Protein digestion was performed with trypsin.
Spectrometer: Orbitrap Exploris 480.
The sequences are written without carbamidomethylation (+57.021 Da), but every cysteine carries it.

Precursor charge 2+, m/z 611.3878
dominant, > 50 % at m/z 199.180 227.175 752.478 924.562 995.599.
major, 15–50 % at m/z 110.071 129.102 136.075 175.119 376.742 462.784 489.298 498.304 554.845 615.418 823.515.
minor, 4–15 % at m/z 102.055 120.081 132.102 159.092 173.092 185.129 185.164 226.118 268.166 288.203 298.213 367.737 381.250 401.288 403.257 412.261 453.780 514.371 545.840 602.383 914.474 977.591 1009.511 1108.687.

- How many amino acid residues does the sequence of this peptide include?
  Length: 11 residues.

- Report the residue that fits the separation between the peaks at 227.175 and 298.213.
  Gap of 71.038 observed, consistent with residue mass 71.037 for alanine (A).

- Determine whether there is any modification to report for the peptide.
  None to report.

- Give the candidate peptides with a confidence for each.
  LLATAHTLLLR
Match probability: 99%
Alternative assignments: none close

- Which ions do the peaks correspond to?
  175.12: y1 +R
288.20: y2 +L
401.29: y3 +L
514.37: y4 +L
615.42: y5 +T
752.48: y6 +H
376.74: y6++
823.52: y7 +A
412.26: y7++
924.56: y8 +T
462.78: y8++
995.60: y9 +A
498.30: y9++
1108.69: y10 +L
554.85: y10++
227.18: b2 +LL
298.21: b3 +A
367.74: y6-H2O++
403.26: y7-H2O++
453.78: y8-H2O++
977.59: y9-H2O
489.30: y9-H2O++
545.84: y10-H2O++
381.25: b4-H2O
199.18: a2
602.38: precursor-H2O++
173.09: int. AT
185.13: int. LA
110.07: immonium H

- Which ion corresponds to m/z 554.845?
  m/z 554.845 represents y10++, namely the last 10 residues (LATAHTLLLR), charge 2+.

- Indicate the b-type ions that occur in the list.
  b2 and b3.